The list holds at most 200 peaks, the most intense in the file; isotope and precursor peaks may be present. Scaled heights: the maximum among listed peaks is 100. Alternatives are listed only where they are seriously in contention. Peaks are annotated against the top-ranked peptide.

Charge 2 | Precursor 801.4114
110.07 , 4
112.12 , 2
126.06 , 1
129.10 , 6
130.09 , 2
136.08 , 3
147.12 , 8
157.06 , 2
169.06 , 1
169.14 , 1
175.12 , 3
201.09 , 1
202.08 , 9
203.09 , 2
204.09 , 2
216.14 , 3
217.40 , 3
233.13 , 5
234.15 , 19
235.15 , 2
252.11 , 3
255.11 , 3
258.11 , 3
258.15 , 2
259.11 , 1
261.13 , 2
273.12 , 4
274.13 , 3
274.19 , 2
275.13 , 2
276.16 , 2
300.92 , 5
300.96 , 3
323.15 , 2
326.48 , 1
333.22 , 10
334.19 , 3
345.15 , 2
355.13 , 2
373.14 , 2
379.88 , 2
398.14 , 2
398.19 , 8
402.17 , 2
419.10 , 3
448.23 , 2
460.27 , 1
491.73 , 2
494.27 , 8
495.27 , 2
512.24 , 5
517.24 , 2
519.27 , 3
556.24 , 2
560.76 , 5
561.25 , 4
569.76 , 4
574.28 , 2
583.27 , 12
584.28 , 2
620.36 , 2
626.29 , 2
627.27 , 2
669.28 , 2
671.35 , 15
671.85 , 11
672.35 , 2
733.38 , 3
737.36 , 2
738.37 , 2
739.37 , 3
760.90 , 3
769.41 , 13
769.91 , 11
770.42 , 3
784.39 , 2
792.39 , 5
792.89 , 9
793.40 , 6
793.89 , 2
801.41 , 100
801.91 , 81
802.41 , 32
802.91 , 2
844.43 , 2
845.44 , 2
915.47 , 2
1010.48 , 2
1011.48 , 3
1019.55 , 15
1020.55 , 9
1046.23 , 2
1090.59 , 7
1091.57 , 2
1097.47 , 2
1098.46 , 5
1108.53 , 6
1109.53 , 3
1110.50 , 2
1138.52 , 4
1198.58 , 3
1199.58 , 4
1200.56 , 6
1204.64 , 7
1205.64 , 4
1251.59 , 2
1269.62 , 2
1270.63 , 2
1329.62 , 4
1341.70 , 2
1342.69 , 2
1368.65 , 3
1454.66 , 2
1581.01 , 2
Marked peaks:
147.12 → y1 +K
234.15 → y2 +S
333.22 → y3 +V
1019.55 → y10
1090.59 → y11 +A
1204.64 → y12 +N
1341.70 → y13 +H
671.35 → y13^2
261.13 → b2 +M[Oxidation]I
398.19 → b3 +H
512.24 → b4 +N
583.27 → b5 +A
491.73 → b9^2
1269.62 → b12 +SSI
129.10 → y1-H2O
130.09 → y1-NH3
216.14 → y2-H2O
334.19 → b3-CH4SO
519.27 → b5-CH4SO
1138.52 → b11-H2O
569.76 → b11-H2O^2
1251.59 → b12-H2O
626.29 → b12-H2O^2
233.13 → a2
769.41 → precursor-CH4SO^2
792.89 → precursor-NH3^2
252.11 → int HN
323.15 → int HNA
110.07 → imm(H)
235.15 → y2 isotope
584.28 → b5 isotope
671.85 → y13^2 isotope
672.35 → y13^2 2nd isotope
769.91 → precursor-CH4SO^2 isotope
770.42 → precursor-CH4SO^2 2nd isotope
793.40 → precursor-NH3^2 isotope
1020.55 → y10 isotope
1205.64 → y12 isotope
1270.63 → b12 isotope
Candidate: M[Oxidation]IHNAPNTSSSIVSK
Reliability: very strong, 99%
Modifications: oxidation on M1
Calculated monoisotopic mass: 1600.7879 Da
Precursor error: +12.7 ppm

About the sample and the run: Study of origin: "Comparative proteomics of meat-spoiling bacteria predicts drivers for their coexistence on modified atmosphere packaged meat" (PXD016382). The protease here was trypsin. Recorded with HCD fragmentation (instrument: Q Exactive HF-X).